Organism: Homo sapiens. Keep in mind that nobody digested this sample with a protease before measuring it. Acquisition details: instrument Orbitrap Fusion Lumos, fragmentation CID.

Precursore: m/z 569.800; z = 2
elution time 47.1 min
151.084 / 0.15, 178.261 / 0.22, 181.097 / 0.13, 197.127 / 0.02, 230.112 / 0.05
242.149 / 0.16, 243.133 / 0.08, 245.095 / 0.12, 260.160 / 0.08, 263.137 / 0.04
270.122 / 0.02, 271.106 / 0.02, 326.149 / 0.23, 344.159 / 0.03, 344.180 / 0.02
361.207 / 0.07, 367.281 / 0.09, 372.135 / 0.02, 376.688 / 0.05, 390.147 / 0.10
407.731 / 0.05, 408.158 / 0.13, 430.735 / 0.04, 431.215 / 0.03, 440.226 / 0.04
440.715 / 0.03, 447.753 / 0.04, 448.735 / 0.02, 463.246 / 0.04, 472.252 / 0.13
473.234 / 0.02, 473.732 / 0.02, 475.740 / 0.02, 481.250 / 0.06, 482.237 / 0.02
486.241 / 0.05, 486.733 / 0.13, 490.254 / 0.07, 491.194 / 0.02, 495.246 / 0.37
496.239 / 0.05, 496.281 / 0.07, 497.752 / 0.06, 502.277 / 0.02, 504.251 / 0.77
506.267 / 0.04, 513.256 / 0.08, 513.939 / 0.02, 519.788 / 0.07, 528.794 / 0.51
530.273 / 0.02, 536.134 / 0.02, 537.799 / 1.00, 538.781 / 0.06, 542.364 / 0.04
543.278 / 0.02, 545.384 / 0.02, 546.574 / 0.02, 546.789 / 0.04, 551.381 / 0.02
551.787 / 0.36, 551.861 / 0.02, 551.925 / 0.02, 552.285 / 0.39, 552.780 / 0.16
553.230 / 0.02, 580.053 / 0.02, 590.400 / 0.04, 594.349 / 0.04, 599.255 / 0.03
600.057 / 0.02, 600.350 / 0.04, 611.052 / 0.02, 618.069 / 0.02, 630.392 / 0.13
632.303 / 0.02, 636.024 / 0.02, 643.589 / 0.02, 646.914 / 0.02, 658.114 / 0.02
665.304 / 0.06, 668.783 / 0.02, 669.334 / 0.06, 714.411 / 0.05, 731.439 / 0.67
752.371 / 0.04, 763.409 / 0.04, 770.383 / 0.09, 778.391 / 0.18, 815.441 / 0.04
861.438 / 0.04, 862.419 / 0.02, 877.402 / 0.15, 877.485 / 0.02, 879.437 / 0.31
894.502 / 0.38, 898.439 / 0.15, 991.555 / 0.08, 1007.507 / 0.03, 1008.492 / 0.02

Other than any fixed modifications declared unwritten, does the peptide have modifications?
Yes, it carries oxidation on M1.

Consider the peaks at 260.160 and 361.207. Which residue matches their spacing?
The two peaks differ by 101.047; this matches threonine (T), residue mass 101.048.

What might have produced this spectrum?
M[Oxidation]PYTRLTQL (confident, 99%)

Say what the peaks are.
{"y2": 260.160, "y3": 361.207, "y5": 630.392, "y6": 731.439, "y7": 894.502, "y7 2+": 447.753, "y8": 991.555, "y8 2+": 496.281, "b2": 245.095, "b3": 408.158, "b5": 665.304, "b6": 778.391, "b7": 879.437, "b7 2+": 440.226, "b8 2+": 504.251, "y2-H2O": 242.149, "y2-NH3": 243.133, "y3-NH3": 344.180, "y6-NH3": 714.411, "b2-CH4SO": 181.097, "b3-CH4SO": 344.159, "b3-H2O": 390.147, "b4-H2O": 491.194, "b7-CH4SO": 815.441, "b7-NH3": 862.419, "b7-H2O 2+": 431.215, "b8-H2O 2+": 495.246, "p-CH4SO 2+": 537.799, "internal TQ": 230.112}

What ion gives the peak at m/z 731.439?
You are looking at y6 at m/z 731.439, which corresponds to the last 6 residues (TRLTQL), charge 1+.

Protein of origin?
Platelet glycoprotein Ib alpha chain (GP1BA, P07359), residues 68 to 76.

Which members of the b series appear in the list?
b2, b3, b5, b6, b7 and b8.